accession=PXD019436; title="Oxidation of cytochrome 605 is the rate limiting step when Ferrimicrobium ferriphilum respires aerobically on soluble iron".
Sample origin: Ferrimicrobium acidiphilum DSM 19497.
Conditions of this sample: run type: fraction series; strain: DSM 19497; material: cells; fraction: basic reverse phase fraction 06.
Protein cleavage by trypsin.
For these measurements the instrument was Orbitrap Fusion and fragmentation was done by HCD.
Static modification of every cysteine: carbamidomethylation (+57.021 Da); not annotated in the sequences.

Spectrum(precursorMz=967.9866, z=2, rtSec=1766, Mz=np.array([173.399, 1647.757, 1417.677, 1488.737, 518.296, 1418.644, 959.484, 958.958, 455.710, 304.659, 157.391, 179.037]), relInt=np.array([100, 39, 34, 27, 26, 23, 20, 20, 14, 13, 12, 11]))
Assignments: 518.296: y4, 959.484: precursor-NH3++, 1417.677: b12, 1488.737: y12-NH3, 1647.757: b14
First choice: VMAQPVIEDRYDTELR
Conf.: 0.60
Lower-ranked matches: none close
Precursor neutral mass: 1933.959 Da